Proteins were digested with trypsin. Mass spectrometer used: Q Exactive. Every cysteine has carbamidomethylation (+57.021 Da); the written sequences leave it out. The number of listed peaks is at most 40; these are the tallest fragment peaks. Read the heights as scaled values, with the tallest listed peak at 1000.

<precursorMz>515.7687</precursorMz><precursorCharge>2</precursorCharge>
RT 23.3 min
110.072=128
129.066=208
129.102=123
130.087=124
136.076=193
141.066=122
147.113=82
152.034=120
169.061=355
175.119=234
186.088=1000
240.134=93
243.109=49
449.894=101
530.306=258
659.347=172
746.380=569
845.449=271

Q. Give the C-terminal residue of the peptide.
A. The residue is arginine (R).

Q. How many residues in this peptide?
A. Number of residues: 10.

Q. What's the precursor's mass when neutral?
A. Computed: 1029.523 Da. Method: (m/z − 1.00728) × 2.

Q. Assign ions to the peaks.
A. 175.119 = y1 +R | 530.306 = y5 | 659.347 = y6 +E | 746.380 = y7 +S | 845.449 = y8 +V | 186.088 = b2 +GQ | 169.061 = b2-NH3 | 243.109 = int(GGQ)

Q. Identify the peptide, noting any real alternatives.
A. GQVSEGGQLR
Confidence: almost certain
Other candidates: -

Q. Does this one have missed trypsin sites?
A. Missed cleavages: none.

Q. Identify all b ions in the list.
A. b2.

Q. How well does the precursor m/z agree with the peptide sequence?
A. Theoretical m/z 515.7674; mass error +2.4 ppm.

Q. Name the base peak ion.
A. The ion observed at m/z 186.088 is b2. It represents the first 2 residues (GQ), charge 1+.